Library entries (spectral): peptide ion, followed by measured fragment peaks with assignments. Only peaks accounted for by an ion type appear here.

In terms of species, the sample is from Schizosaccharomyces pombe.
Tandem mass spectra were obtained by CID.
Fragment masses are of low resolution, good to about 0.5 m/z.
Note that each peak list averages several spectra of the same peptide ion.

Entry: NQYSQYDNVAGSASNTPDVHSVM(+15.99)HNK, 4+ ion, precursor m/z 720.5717
557.00 54% <b9^2>
590.20 19% <y17^3 or y10^2>
621.10 11% <b5 or b11^2>
641.00 7% <y11^2>
690.80 16% <b13-18^2>
698.00 18% <y12^2>
700.10 15% <b13^2>
741.40 59% <y13^2>
777.00 13% <y14^2>
825.70 12% <y23^3>
849.10 91% <y16^2>
882.40 8% <b7-17>
884.70 100% <y17^2>
1013.30 11% <b8>
1112.40 8% <b9>
Match confidence: 99%

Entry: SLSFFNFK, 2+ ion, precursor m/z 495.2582
173.10 14% <a2>
201.20 17% <b2>
288.10 2% <b3>
386.30 5% <y6-18^2>
395.30 2% <y6^2>
408.30 2% <y3>
417.20 4% <b4-18>
435.20 1% <b4>
486.20 100% <parent-18^2>
555.40 7% <y4>
582.30 2% <b5>
702.30 11% <y5>
771.50 3% <y6-18>
789.40 99% <y6>
790.50 8% <y6 isotope>
843.40 1% <b7>
Match confidence: 99%

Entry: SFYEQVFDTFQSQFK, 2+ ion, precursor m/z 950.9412
509.30 72% <y4>
510.30 14% <y4 isotope>
620.40 7% <y5-17>
637.30 26% <y5>
754.20 36% <b6>
755.20 9% <b6 isotope>
767.30 9% <y6-17>
784.40 29% <y6>
785.40 11% <y6 isotope>
834.00 25% <y13^2>
883.30 24% <b7-18>
885.40 28% <y7>
901.30 17% <b7>
942.10 23% <parent-18^2>
1000.50 65% <y8>
1001.60 24% <y8 isotope>
1016.30 27% <b8>
1117.40 28% <b9>
1147.50 100% <y9>
1148.50 23% <y9 isotope>
1246.60 38% <y10>
1247.60 21% <y10 isotope>
1264.50 43% <b10>
1265.70 13% <b10 isotope>
1374.70 27% <y11>
1375.70 11% <y11 isotope>
1392.60 54% <b11>
1607.80 19% <b13>
1736.70 7% <b14-18>
Match confidence: 99%